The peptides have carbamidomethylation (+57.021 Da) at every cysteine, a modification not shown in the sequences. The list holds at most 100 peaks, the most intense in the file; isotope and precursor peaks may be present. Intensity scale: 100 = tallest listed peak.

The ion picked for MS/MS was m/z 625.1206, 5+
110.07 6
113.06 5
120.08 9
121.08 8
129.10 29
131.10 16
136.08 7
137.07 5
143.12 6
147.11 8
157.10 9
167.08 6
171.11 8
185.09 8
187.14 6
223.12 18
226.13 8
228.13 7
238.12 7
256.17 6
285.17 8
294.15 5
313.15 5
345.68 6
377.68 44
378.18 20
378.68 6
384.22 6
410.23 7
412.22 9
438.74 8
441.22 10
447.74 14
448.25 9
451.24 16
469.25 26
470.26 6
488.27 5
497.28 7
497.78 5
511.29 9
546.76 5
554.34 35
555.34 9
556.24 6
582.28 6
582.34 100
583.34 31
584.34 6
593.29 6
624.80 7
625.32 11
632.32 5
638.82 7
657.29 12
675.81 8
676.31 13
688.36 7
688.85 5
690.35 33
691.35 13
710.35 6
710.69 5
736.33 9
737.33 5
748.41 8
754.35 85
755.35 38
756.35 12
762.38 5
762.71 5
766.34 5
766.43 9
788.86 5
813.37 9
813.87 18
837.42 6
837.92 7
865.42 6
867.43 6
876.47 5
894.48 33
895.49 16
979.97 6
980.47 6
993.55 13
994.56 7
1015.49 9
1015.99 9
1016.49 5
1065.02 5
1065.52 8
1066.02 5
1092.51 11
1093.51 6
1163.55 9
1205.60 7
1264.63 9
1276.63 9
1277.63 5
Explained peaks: y1 +K at 147.11 | y2 +M[Oxidation] at 294.15 | y3 +F at 441.22 | y4 +D at 556.24 | y5 +T at 657.29 | y6 +P at 754.35 | y6^2+ at 377.68 | y7 +L at 867.43 | y12 at 1264.63 | y18^2+ at 979.97 | y19^2+ +A at 1015.49 | y20^2+ +V at 1065.02 | y20^3+ at 710.35 | y22^3+ +GV at 762.38 | b2 +RQ at 285.17 | b4 +PS at 469.25 | b5 +L at 582.34 | b7 +PS at 766.43 | b9 +AG at 894.48 | b9^2+ at 447.74 | b10 +V at 993.55 | b10^2+ at 497.28 | y1-H2O at 129.10 | y5-CH4SO at 593.29 | y6-CH4SO at 690.35 | y6-H2O at 736.33 | y6-CH4SO^2+ at 345.68 | y13-NH3^2+ at 688.36 | b4-H2O at 451.24 | b4-H2O^2+ at 226.13 | b7-H2O at 748.41 | b8-H2O^2+ at 410.23 | b9-H2O at 876.47 | b9-H2O^2+ at 438.74 | b10-H2O^2+ at 488.27 | a5 at 554.34 | int. VA-CO at 143.12 | int. GV at 157.10 | int. PS-H2O at 167.08 | int. VA at 171.11 | int. PS at 185.09 | int. AGV at 228.13 | int. GVV at 256.17 | int. QPS at 313.15 | int. KPAS at 384.22 | int. PSAGV at 412.22 | int. PSAGVV at 511.29 | imm(H) at 110.07 | imm(F) at 120.08 | y6^2+ isotope at 378.18 | y6^2+ 2nd isotope at 378.68 | b9^2+ isotope at 448.25 | b4 isotope at 470.26 | b10^2+ isotope at 497.78 | a5 isotope at 555.34 | b5 isotope at 583.34 | b5 2nd isotope at 584.34 | y13-NH3^2+ isotope at 688.85 | y6-CH4SO isotope at 691.35 | y20^3+ isotope at 710.69 | y6-H2O isotope at 737.33 | y6 isotope at 755.35 | y6 2nd isotope at 756.35 | y22^3+ isotope at 762.71 | b9 isotope at 895.49 | y18^2+ isotope at 980.47 | b10 isotope at 994.56 | y19^2+ isotope at 1015.99 | y19^2+ 2nd isotope at 1016.49 | y20^2+ isotope at 1065.52 | y20^2+ 2nd isotope at 1066.02
Candidate: RQPSLPSAGVVAGENEHKPASAALPTDFM[Oxidation]K
Estimated confidence: 0.99
Calculated mass: 3120.5662 Da
Precursor mass error: +0.1 ppm
Observed mass: 3120.567 Da
Residues whose order the peaks leave open: R1-Q2, P3-S4, P6-S7, G13-K18, P19-A23

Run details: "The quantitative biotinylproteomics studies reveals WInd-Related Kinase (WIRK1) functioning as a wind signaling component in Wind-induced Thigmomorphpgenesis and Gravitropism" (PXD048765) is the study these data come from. The sample comes from Arabidopsis thaliana. Sample details: material: aerial parts; treatment: wind 4 m/s for 5 min; genotype: MKK2-TurboID transgenic. Instrument: Orbitrap Fusion Lumos.